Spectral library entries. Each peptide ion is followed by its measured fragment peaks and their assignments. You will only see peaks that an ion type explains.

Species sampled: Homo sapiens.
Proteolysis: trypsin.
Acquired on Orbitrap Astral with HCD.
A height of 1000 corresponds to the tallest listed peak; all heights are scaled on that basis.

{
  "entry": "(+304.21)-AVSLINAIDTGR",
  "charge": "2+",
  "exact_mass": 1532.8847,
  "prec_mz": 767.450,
  "peaks": [[158.09,135,"y1-17"],[175.12,137,"y1"],[215.11,80,"y2-17"],[232.14,47,"y2"],[305.21,109,"intact tag"],[316.16,83,"y3-17"],[333.19,1000,"y3"],[348.26,108,"a1"],[376.25,232,"b1"],[431.19,67,"y4-17"],[448.22,74,"y4"],[475.32,134,"b2"],[561.30,46,"y5"],[562.35,169,"b3"],[632.34,143,"y6"],[647.44,99,"a4"],[675.43,180,"b4"],[729.35,57,"y7-17"],[746.38,59,"y7"],[758.44,73,"parent-18(2+)"],[788.52,133,"b5"],[859.46,96,"y8"],[972.55,43,"y9"],[973.60,73,"b7"],[1059.58,180,"y10"],[1158.65,86,"y11"],[1201.71,50,"b9"]]
}
Certainty: 0.99

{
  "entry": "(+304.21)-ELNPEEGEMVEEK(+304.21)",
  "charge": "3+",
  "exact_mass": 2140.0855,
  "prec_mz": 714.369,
  "peaks": [[187.07,68,"internal-EG"],[199.11,142,"internal-PE-28"],[201.12,39,"internal-VE-28"],[227.10,234,"internal-PE"],[229.12,46,"internal-VE"],[298.10,78,"internal-EEG-18"],[305.22,79,"intact tag"],[316.11,50,"internal-EEG"],[338.14,27,"internal-PEE-18"],[356.15,143,"internal-PEE"],[406.26,29,"a1"],[413.17,156,"internal-PEEG"],[434.26,86,"b1"],[451.32,350,"y1"],[542.21,29,"internal-PEEGE"],[547.34,53,"b2"],[562.35,60,"y2-18"],[580.36,275,"y2"],[633.39,61,"a3"],[661.38,1000,"b3"],[691.40,53,"y3-18"],[709.40,426,"y3"],[808.47,75,"y4"],[859.48,39,"a5"],[887.48,143,"b5"],[939.51,92,"y5"],[1016.52,76,"b6"],[1073.54,77,"b7"],[1202.58,148,"b8"]]
}
Certainty: 0.99